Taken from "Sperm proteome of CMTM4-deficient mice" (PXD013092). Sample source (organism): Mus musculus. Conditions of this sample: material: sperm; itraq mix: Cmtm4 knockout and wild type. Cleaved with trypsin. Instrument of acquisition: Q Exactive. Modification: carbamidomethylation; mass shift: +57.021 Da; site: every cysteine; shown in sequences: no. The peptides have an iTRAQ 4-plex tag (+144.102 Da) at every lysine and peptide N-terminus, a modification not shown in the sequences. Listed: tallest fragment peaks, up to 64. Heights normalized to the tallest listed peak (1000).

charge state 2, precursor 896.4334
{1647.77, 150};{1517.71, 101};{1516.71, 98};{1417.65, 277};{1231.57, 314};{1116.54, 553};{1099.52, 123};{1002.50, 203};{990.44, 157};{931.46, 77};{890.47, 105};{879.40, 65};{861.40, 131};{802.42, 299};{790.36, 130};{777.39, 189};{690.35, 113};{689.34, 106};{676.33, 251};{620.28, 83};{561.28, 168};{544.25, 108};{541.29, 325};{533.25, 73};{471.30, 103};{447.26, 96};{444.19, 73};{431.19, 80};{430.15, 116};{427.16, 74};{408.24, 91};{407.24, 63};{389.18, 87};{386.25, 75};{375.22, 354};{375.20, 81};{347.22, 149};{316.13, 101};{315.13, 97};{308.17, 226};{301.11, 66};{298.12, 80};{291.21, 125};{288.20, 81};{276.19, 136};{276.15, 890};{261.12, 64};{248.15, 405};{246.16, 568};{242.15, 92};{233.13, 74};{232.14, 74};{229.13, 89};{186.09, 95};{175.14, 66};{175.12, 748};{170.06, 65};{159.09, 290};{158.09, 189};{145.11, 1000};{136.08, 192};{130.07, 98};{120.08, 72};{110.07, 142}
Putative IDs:
- MVWDNAEIQWEAR - confident
Chemical formula: C77[13C]3H118N21[15N]O23S
Theoretical neutral mass: 1790.8532 Da
Precursor mass error: -0.5 ppm
Share of listed intensity explained: 73%
Bond coverage: 11 of 12
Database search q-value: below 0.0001
Species: Mus musculus
Fragment matches: 175.12 -> y1 | 246.16 -> y2 | 375.20 -> y3 | 561.28 -> y4 | 689.34 -> y5 | 802.42 -> y6 | 931.46 -> y7 | 1002.50 -> y8 | 1116.54 -> y9 | 1516.71 -> y12 | 276.15 -> b1 | 375.22 -> b2 | 676.33 -> b4 | 790.36 -> b5 | 861.40 -> b6 | 990.44 -> b7 | 1231.57 -> b9 | 1417.65 -> b10 | 158.09 -> y1-NH3 | 229.13 -> y2-NH3 | 544.25 -> y4-NH3 | 1099.52 -> y9-NH3 | 248.15 -> a1 | 347.22 -> a2 | 186.09 -> NA internal | 242.15 -> IQ internal | 298.12 -> WE-H2O internal | 301.11 -> DNA internal | 315.13 -> NAE internal | 316.13 -> WE internal | 430.15 -> DNAE internal | 444.19 -> QWE internal | 159.09 -> immonium W | 145.11 -> tag ion | 1517.71 -> y12 M+1